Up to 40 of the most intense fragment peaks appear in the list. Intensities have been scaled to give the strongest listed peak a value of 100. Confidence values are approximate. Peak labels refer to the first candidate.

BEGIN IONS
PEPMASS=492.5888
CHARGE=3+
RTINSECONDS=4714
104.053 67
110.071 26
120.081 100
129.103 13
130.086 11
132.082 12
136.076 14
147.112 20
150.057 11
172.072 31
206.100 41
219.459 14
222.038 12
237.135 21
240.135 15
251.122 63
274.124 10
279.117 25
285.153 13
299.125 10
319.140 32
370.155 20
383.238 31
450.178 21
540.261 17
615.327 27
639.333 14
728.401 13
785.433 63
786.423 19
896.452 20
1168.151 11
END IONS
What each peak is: imm M (104.053), imm H (110.071), imm F (120.081), y(1)-H2O (129.103), y(1)-NH3 (130.086), y(1) (147.112), internal GN (172.072), internal HV (237.135), a(2) (251.122), b(2) (279.117), internal GNL (285.153), internal FGN (319.140), internal TMH (370.155), y(3) (383.238), b(4) (450.178), y(5) (615.327), y(6) (728.401), y(7) (785.433), y(8)-NH3 (896.452)
Best candidate: MFGNLQGLTMHVK (very high, 99%)
PTMs: none
Theoretical neutral mass: 1474.7425 Da
Matched intensity: 76%
Bond coverage: 7 of 12
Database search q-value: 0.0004
Source protein: Ceruloplasmin (Cp, Q61147)
Location: 960-972
Taxon: Mus musculus
Order not shown by the fragments: M1-F2, G3-N4, L5-Q6, T9-M10, H11-V12

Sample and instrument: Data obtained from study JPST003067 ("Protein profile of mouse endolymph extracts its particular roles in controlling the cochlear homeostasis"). Origin (species): Mus musculus. The study profiles the proteins of mouse cochlear endolymph and perilymph to infer their roles in cochlear homeostasis. Fluid from C57BL/6J mice was analysed by LC-MS/MS. Sample conditions: strain: C57BL/6J. Proteins were digested with trypsin. The mass spectrometer used for acquisition was Q Exactive.